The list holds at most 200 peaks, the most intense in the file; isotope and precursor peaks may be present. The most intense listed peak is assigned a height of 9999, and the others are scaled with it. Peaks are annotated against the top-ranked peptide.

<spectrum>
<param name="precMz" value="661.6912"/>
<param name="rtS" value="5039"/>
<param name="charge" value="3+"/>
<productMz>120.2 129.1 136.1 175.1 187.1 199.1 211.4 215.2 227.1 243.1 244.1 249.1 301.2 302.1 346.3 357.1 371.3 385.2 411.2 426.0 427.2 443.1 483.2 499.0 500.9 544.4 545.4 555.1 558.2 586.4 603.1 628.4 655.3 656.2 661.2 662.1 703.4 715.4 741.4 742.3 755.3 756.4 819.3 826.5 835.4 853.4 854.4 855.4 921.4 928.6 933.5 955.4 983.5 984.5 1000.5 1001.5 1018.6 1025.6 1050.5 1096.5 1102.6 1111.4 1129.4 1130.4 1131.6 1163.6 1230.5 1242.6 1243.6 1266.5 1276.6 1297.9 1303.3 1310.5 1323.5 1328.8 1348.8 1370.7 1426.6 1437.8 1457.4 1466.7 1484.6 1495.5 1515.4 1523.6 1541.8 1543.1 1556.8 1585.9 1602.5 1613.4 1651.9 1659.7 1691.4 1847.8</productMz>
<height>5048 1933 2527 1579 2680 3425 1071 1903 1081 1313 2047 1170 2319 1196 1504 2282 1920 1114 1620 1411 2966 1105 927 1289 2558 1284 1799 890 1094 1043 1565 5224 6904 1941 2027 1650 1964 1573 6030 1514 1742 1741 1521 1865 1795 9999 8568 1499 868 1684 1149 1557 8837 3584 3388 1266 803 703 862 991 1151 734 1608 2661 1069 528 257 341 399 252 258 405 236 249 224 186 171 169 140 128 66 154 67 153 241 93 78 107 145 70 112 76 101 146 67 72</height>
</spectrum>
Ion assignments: 853.4 = y7; 983.5 = b8; 655.3 = y5; 741.4 = b6; 628.4 = b5; 120.2 = immonium F; 984.5 = b8 M+1; 1000.5 = y8; 427.2 = y7++; 1130.4 = b9; 500.9 = y8++; 136.1 = immonium Y; 357.1 = a3; 244.1 = a2; 656.2 = y5 M+1; 129.1 = y1-H2O; 371.3 = b6++; 835.4 = y7-H2O; 756.4 = y6; 411.2 = y3; 1129.4 = y9; 742.3 = b6 M+1; 1001.5 = y8 M+1; 385.2 = b3; 558.2 = y4; 483.2 = b8-H2O++; 1111.4 = y9-H2O; 1242.6 = y10; 1484.6 = y12
Match: [Acetyl]-TKLNELLEFPTPFTYK (moderate, 75%); TK[Acetyl]LNELLEFPTPFTYK (very weak, 10%); other (very weak, 15%)

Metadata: The peptides result from digestion with trypsin. Spectra were acquired by HCD fragmentation; the instrument was Orbitrap Fusion. Expect fragment mass errors of up to 0.5 m/z.